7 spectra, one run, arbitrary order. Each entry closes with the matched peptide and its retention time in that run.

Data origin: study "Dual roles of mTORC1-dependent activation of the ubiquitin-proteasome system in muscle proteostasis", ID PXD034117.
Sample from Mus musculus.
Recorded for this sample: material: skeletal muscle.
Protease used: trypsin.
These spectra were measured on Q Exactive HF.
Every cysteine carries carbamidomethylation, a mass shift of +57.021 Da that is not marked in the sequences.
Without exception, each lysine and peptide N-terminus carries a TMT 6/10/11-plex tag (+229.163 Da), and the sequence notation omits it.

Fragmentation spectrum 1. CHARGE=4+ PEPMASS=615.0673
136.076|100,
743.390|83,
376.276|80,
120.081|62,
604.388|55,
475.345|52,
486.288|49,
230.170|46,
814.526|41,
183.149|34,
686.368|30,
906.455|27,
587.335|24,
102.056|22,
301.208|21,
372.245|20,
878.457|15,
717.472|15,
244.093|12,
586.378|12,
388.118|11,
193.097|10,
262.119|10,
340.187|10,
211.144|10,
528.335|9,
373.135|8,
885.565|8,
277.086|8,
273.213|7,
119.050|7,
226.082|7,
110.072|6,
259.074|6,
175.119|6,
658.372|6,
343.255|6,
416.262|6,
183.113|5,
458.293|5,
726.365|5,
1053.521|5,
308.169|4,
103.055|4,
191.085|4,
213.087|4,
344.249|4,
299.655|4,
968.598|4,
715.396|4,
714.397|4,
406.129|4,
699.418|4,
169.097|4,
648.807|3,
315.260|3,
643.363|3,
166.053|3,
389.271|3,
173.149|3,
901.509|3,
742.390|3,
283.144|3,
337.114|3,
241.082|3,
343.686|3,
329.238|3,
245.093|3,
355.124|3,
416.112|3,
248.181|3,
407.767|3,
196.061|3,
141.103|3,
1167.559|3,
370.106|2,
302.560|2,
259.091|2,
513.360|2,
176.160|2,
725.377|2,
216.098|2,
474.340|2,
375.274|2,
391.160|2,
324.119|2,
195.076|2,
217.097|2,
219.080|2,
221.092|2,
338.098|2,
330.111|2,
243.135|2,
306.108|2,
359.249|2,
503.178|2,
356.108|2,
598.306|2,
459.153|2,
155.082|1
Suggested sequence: AANEAGYFNEEM[Oxidation]APIEVK
Assignment confidence: 99%
Runners-up: n/a
Identified fragments: 376.276 = y(1) | 475.345 = y(2) | 604.388 = y(3) | 717.472 = y(4) | 814.526 = y(5) | 407.767 = y(5) 2+ | 885.565 = y(6) | 301.208 = b(1) | 372.245 = b(2) | 486.288 = b(3) | 686.368 = b(5) | 743.390 = b(6) | 906.455 = b(7) | 1053.521 = b(8) | 1167.559 = b(9) | 359.249 = y(1)-NH3 | 586.378 = y(3)-H2O | 968.598 = y(7)-CH4SO | 598.306 = b(4)-NH3 | 725.377 = b(6)-H2O | 726.365 = b(6)-NH3 | 273.213 = a(1) | 344.249 = a(2) | 458.293 = a(3) | 658.372 = a(5) | 715.396 = a(6) | 878.457 = a(7) | 141.103 = int AP-CO | 169.097 = int AP | 183.149 = int PI-CO | 191.085 = int M[Oxidation]A-CO | 193.097 = int GY-CO | 211.144 = int PI | 216.098 = int NE-CO | 219.080 = int M[Oxidation]A | 221.092 = int GY | 226.082 = int NE-H2O | 241.082 = int EE-H2O | 243.135 = int IE | 244.093 = int NE | 259.074 = int EM[Oxidation]-H2O | 259.091 = int EE | 262.119 = int FN | 277.086 = int EM[Oxidation] | 340.187 = int PIE | 355.124 = int NEE-H2O | 373.135 = int NEE | 388.118 = int EEM[Oxidation]-H2O | 391.160 = int FNE | 406.129 = int EEM[Oxidation] | 102.056 = imm E | 120.081 = imm F | 136.076 = imm Y | 230.170 = cleaved tag
Elution time: 60.6 minutes

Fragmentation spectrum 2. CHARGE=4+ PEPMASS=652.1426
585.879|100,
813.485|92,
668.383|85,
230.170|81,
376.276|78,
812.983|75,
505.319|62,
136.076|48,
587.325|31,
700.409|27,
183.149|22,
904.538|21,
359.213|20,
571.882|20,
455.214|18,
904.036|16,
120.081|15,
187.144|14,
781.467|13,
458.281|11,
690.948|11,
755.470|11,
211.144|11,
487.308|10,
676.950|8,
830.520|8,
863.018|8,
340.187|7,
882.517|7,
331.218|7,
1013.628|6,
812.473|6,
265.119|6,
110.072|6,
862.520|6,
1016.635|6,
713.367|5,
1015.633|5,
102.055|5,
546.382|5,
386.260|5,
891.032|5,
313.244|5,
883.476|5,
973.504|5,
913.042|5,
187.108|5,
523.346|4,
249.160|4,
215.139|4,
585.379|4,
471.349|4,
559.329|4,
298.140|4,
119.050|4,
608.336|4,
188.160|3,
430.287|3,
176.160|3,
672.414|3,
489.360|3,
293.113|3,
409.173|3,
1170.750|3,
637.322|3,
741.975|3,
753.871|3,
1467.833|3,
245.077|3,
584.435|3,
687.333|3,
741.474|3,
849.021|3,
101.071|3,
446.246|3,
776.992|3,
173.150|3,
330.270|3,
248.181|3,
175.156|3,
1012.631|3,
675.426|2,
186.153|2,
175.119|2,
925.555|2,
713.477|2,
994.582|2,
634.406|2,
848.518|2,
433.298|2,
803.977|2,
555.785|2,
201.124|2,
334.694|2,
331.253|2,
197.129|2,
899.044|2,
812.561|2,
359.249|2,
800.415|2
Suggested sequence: EVELLKPIEDVTIYEK
Assignment confidence: 99%
Runners-up: n/a
Identified fragments: 376.276 = y(1) | 505.319 = y(2) | 668.383 = y(3) | 334.694 = y(3) 2+ | 781.467 = y(4) | 882.517 = y(5) | 359.213 = b(1) | 458.281 = b(2) | 587.325 = b(3) | 700.409 = b(4) | 813.485 = b(5) | 1170.750 = b(6) | 585.879 = b(6) 2+ | 634.406 = b(7) 2+ | 690.948 = b(8) 2+ | 755.470 = b(9) 2+ | 812.983 = b(10) 2+ | 862.520 = b(11) 2+ | 913.042 = b(12) 2+ | 359.249 = y(1)-NH3 | 487.308 = y(2)-H2O | 803.977 = b(10)-H2O 2+ | 904.036 = b(12)-H2O 2+ | 331.218 = a(1) | 430.287 = a(2) | 559.329 = a(3) | 672.414 = a(4) | 183.149 = int PI-CO | 187.144 = int TI-CO | 197.129 = int TI-H2O | 201.124 = int VT | 211.144 = int PI | 215.139 = int TI | 245.077 = int ED | 265.119 = int YE-CO | 293.113 = int YE | 340.187 = int PIE | 455.214 = int PIED | 471.349 = int LK | 584.435 = int LLK | 713.477 = int ELLK | 102.055 = imm E | 136.076 = imm Y | 230.170 = cleaved tag | 863.018 = b(11) 2+ M+1 | 904.538 = b(12)-H2O 2+ M+1
Elution time: 85.4 minutes

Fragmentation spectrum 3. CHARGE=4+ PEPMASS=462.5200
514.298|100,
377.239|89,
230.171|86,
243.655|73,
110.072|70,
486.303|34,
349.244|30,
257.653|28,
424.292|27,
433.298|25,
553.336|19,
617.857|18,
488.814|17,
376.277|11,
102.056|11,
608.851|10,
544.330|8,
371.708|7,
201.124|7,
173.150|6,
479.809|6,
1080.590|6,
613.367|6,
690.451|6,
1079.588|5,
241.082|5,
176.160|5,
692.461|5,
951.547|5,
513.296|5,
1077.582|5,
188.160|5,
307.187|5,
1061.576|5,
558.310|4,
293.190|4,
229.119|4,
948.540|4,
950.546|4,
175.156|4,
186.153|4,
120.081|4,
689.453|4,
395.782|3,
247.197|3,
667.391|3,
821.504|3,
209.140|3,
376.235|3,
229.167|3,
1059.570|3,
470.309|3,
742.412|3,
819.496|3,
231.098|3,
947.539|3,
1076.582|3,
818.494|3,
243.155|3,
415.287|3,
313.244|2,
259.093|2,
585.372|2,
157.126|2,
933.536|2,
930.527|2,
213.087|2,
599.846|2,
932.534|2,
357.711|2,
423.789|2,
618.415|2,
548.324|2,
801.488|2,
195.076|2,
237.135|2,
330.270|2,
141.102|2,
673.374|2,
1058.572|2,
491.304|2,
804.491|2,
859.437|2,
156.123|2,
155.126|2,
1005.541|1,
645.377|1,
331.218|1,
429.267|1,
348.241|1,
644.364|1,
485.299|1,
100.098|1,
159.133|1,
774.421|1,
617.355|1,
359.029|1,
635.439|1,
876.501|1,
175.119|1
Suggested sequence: FHVEEEGKGK
Assignment confidence: 90%
Runners-up: n/a
Identified fragments: 376.277 = y(1) | 433.298 = y(2) | 395.782 = y(3) 2+ | 424.292 = y(4) 2+ | 488.814 = y(5) 2+ | 553.336 = y(6) 2+ | 617.857 = y(7) 2+ | 667.391 = y(8) 2+ | 377.239 = b(1) | 514.298 = b(2) | 257.653 = b(2) 2+ | 613.367 = b(3) | 307.187 = b(3) 2+ | 742.412 = b(4) | 371.708 = b(4) 2+ | 415.287 = y(2)-H2O | 479.809 = y(5)-H2O 2+ | 544.330 = y(6)-H2O 2+ | 608.851 = y(7)-H2O 2+ | 349.244 = a(1) | 486.303 = a(2) | 585.372 = a(3) | 201.124 = int VE-CO | 209.140 = int HV-CO | 229.119 = int VE | 231.098 = int EE-CO | 237.135 = int HV | 241.082 = int EE-H2O | 259.093 = int EE | 673.374 = int EEGK | 102.056 = imm E | 110.072 = imm H | 120.081 = imm F | 230.171 = cleaved tag
Elution time: 30.2 minutes

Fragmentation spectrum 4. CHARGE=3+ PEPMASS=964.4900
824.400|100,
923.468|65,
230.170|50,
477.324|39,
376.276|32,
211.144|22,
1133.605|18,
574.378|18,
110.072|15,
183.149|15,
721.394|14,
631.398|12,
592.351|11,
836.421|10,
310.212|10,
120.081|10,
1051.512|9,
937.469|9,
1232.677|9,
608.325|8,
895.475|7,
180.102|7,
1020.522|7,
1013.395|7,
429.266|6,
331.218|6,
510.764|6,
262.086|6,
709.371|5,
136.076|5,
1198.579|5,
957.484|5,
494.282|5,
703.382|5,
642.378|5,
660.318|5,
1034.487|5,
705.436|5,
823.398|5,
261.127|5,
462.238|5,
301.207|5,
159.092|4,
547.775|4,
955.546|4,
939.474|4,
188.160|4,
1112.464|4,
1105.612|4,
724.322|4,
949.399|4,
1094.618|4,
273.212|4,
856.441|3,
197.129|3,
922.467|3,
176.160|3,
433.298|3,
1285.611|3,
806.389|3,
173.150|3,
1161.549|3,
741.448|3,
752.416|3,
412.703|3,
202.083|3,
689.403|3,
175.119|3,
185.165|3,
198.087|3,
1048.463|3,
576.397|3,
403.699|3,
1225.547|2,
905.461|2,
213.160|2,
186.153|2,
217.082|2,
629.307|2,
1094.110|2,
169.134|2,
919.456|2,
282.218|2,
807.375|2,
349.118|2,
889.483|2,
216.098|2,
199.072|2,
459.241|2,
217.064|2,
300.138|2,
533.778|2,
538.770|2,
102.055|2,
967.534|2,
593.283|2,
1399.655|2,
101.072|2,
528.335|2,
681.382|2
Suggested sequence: TYNTDVPLVLM[Oxidation]NSFNTDEDTK
Assignment confidence: 99%
Runners-up: n/a
Identified fragments: 376.276 = y(1) | 477.324 = y(2) | 592.351 = y(3) | 721.394 = y(4) | 836.421 = y(5) | 937.469 = y(6) | 1051.512 = y(7) | 1198.579 = y(8) | 1285.611 = y(9) | 1399.655 = y(10) | 331.218 = b(1) | 494.282 = b(2) | 608.325 = b(3) | 709.371 = b(4) | 824.400 = b(5) | 923.468 = b(6) | 1020.522 = b(7) | 1133.605 = b(8) | 1232.677 = b(9) | 703.382 = y(4)-H2O | 919.456 = y(6)-H2O | 1034.487 = y(7)-NH3 | 806.389 = b(5)-H2O | 807.375 = b(5)-NH3 | 905.461 = b(6)-H2O | 681.382 = a(4) | 895.475 = a(6) | 1105.612 = a(8) | 169.134 = int VP-CO | 183.149 = int PL-CO | 185.165 = int LV-CO | 197.129 = int VP | 198.087 = int NT-H2O | 199.072 = int TD-H2O | 202.083 = int NS | 211.144 = int PL | 213.160 = int LV | 216.098 = int NT | 217.082 = int TD | 261.127 = int LM[Oxidation] | 262.086 = int M[Oxidation]N | 310.212 = int VPL | 349.118 = int M[Oxidation]NS | 102.055 = imm E | 120.081 = imm F | 136.076 = imm Y | 230.170 = cleaved tag
Elution time: 76.8 minutes

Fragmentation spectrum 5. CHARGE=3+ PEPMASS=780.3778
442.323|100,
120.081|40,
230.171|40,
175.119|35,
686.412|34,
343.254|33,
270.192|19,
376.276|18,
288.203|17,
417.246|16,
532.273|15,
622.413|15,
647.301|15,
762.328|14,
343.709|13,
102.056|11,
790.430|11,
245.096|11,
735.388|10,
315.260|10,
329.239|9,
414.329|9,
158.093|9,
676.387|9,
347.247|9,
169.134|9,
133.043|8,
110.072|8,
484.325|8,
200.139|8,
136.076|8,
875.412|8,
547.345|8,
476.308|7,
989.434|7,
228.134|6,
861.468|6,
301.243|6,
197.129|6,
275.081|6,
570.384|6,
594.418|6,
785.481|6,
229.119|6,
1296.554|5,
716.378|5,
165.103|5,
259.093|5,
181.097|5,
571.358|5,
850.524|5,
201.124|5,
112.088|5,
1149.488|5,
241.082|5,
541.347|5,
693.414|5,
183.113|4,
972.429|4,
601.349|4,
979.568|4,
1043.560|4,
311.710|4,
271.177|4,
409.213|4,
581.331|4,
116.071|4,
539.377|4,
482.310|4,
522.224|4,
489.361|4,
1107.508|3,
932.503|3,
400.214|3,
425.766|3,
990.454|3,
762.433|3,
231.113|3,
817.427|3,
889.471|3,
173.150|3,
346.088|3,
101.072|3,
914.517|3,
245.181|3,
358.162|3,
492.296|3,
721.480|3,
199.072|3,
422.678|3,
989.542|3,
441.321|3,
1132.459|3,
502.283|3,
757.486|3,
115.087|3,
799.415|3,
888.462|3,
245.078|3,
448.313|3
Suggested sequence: LVPM[Oxidation]VEEFCNLDDDELR
Assignment confidence: 99%
Runners-up: n/a
Identified fragments: 175.119 = y(1) | 288.203 = y(2) | 417.246 = y(3) | 532.273 = y(4) | 647.301 = y(5) | 762.328 = y(6) | 875.412 = y(7) | 1149.488 = y(9) | 1296.554 = y(10) | 343.254 = b(1) | 442.323 = b(2) | 539.377 = b(3) | 686.412 = b(4) | 785.481 = b(5) | 914.517 = b(6) | 1043.560 = b(7) | 158.093 = y(1)-NH3 | 270.192 = y(2)-H2O | 271.177 = y(2)-NH3 | 972.429 = y(8)-NH3 | 1132.459 = y(9)-NH3 | 622.413 = b(4)-CH4SO | 721.480 = b(5)-CH4SO | 850.524 = b(6)-CH4SO | 979.568 = b(7)-CH4SO | 315.260 = a(1) | 414.329 = a(2) | 757.486 = a(5) | 169.134 = int VP-CO | 197.129 = int VP | 200.139 = int NL-CO | 201.124 = int VE-CO | 228.134 = int NL | 229.119 = int VE | 241.082 = int EE-H2O | 245.078 = int DE | 245.096 = int PM[Oxidation] | 259.093 = int EE | 275.081 = int CN | 346.088 = int DDD | 358.162 = int VEE | 102.056 = imm E | 112.088 = imm R-NH3 | 120.081 = imm F | 133.043 = imm C(cam) | 230.171 = cleaved tag
Elution time: 77.7 minutes

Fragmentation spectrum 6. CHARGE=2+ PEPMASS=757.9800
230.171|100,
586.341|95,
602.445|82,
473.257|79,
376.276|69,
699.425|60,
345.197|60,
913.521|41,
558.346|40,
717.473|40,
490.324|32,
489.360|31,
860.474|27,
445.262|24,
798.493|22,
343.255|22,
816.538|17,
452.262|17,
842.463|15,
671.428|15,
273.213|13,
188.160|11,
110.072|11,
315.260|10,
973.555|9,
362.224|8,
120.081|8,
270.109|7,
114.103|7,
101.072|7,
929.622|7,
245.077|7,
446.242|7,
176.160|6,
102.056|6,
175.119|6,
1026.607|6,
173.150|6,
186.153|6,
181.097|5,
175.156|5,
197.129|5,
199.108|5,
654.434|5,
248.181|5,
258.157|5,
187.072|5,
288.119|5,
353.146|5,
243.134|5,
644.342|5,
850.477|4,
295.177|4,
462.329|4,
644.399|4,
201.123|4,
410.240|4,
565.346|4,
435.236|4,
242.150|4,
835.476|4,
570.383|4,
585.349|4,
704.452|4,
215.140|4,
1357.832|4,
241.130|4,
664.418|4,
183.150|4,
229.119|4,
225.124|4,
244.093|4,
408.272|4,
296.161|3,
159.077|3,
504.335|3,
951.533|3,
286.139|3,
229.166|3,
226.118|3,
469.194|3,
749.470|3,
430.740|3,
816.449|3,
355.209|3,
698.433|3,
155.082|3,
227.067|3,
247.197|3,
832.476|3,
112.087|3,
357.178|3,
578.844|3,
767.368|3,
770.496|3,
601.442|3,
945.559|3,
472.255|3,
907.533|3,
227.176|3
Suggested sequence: DQLIVDLLK
Assignment confidence: 90%
Runners-up: n/a
Identified fragments: 376.276 = y(1) | 489.360 = y(2) | 602.445 = y(3) | 717.473 = y(4) | 816.538 = y(5) | 929.622 = y(6) | 345.197 = b(1) | 473.257 = b(2) | 586.341 = b(3) | 699.425 = b(4) | 798.493 = b(5) | 913.521 = b(6) | 1026.607 = b(7) | 445.262 = a(2) | 558.346 = a(3) | 671.428 = a(4) | 770.496 = a(5) | 749.470 = precursor-NH3 2+ | 201.123 = int DL-CO | 227.176 = int LI | 229.119 = int DL | 242.150 = int QL | 101.072 = imm Q | 230.171 = cleaved tag
Elution time: 75.7 minutes

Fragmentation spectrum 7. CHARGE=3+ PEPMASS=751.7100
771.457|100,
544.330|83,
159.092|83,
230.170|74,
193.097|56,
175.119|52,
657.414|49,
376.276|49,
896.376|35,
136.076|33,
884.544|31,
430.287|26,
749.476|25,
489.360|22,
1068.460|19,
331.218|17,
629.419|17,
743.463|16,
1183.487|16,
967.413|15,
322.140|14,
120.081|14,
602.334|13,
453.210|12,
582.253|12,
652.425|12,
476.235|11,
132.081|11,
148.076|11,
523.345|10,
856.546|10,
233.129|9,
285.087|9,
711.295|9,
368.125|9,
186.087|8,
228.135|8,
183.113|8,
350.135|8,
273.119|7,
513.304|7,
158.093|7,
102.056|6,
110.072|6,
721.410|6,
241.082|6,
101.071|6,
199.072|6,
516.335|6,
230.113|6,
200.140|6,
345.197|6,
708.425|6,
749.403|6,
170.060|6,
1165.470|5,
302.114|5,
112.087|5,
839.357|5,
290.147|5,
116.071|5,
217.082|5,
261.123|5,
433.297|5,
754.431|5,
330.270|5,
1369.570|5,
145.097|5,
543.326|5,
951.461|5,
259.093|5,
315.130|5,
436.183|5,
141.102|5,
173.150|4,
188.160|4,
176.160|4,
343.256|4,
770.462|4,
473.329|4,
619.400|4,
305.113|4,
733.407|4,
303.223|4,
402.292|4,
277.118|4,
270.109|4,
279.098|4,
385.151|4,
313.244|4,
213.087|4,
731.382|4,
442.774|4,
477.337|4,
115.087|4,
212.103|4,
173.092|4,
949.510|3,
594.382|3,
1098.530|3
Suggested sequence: TVNLNLWDTAGQEEYDR
Assignment confidence: 99%
Runners-up: n/a
Identified fragments: 175.119 = y(1) | 290.147 = y(2) | 453.210 = y(3) | 582.253 = y(4) | 711.295 = y(5) | 839.357 = y(6) | 896.376 = y(7) | 967.413 = y(8) | 1068.460 = y(9) | 1183.487 = y(10) | 1369.570 = y(11) | 331.218 = b(1) | 430.287 = b(2) | 544.330 = b(3) | 657.414 = b(4) | 771.457 = b(5) | 884.544 = b(6) | 158.093 = y(1)-NH3 | 273.119 = y(2)-NH3 | 436.183 = y(3)-NH3 | 1165.470 = y(10)-H2O | 754.431 = b(5)-NH3 | 303.223 = a(1) | 402.292 = a(2) | 516.335 = a(3) | 629.419 = a(4) | 743.463 = a(5) | 856.546 = a(6) | 145.097 = int TA-CO | 173.092 = int TA | 186.087 = int GQ | 199.072 = int DT-H2O | 200.140 = int NL-CO | 212.103 = int TAG-H2O | 217.082 = int DT | 228.135 = int NL | 230.113 = int TAG | 241.082 = int EE-H2O | 259.093 = int EE | 279.098 = int YD | 302.114 = int WD | 315.130 = int GQE | 101.071 = imm Q | 102.056 = imm E | 112.087 = imm R-NH3 | 136.076 = imm Y | 159.092 = imm W | 230.170 = cleaved tag
Elution time: 70.7 minutes